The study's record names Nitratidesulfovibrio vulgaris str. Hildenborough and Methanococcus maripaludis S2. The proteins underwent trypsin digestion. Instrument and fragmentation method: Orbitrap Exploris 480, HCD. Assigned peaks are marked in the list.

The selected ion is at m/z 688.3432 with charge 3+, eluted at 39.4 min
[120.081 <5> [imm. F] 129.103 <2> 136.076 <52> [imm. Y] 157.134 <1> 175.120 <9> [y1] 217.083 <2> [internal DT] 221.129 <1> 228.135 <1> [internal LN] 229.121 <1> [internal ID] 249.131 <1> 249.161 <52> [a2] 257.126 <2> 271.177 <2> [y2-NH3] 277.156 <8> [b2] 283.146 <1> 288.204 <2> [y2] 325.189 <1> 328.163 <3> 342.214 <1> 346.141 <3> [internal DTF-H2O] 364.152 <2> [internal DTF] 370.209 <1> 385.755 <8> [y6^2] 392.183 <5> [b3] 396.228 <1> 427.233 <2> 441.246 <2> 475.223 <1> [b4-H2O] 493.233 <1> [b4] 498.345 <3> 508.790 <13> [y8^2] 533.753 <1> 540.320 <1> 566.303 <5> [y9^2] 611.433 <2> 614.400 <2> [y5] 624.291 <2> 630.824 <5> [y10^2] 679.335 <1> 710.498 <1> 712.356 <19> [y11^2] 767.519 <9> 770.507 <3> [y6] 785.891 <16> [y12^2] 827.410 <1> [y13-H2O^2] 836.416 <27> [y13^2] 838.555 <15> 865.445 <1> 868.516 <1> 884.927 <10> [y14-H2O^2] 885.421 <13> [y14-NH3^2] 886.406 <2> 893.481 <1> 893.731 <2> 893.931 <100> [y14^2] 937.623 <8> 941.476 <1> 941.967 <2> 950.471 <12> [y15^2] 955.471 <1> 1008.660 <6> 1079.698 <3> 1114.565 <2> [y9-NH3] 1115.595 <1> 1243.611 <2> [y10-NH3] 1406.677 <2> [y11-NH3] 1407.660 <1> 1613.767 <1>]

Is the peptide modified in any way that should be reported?
No, nothing to report.

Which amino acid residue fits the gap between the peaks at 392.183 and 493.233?
It works out to 101.050, which fits threonine (T) (residue mass 101.048).

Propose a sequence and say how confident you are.
YIDTFYEDMDRLNVLR
Assignment confidence: 99%
Next best: none

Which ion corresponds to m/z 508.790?
That peak, m/z 508.790, is y8^2: the last 8 residues (MDRLNVLR), charge 2+.

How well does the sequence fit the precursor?
m/z calculated: 688.3349. Resulting error: +12.0 ppm.

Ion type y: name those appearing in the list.
y1, y2, y5, y6, y8, y9, y10, y11, y12, y13, y14 and y15.